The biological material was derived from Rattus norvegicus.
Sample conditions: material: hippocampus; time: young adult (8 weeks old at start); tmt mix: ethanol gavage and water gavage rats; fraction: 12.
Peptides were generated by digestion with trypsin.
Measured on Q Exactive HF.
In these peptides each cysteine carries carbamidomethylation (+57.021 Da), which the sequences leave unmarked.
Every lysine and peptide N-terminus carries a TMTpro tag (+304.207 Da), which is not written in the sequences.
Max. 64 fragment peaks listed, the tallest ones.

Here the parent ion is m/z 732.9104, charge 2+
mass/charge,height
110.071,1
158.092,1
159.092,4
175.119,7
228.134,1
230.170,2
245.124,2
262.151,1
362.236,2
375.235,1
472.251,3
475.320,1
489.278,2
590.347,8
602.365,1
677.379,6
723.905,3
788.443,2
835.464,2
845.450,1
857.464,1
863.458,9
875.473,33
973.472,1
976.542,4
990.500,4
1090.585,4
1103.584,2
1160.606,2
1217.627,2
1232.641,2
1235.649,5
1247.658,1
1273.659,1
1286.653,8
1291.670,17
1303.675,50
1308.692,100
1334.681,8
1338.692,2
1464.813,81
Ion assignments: 175.119 -> y1 | 262.151 -> y2 | 375.235 -> y3 | 489.278 -> y4 | 602.365 -> y5 | 788.443 -> y6 | 875.473 -> y7 | 990.500 -> y8 | 1103.584 -> y9 | 362.236 -> b1 | 475.320 -> b2 | 590.347 -> b3 | 677.379 -> b4 | 863.458 -> b5 | 976.542 -> b6 | 1090.585 -> b7 | 158.092 -> y1-NH3 | 245.124 -> y2-NH3 | 472.251 -> y4-NH3 | 857.464 -> y7-H2O | 973.472 -> y8-NH3 | 845.450 -> b5-H2O | 835.464 -> a5 | 723.905 -> precursor-H2O²⁺ | 1464.813 -> precursor | 159.092 -> immonium W
Candidate peptides: {"GIDSWINLSR": "very high"}
Mods: only the fixed ones
Elemental formula: C59[13C]7H106N16[15N]2O19
Monoisotopic mass: 1463.8057 Da
Error: +0.4 ppm
Share of listed intensity explained: 48%
Bonds covered: 9 of 9
From protein: RAS protein activator like 1 (Rasal1, D3ZHY9)
Protein's organism: Rattus norvegicus
Measured neutral mass: 1463.806 Da
Order not shown by the fragments: none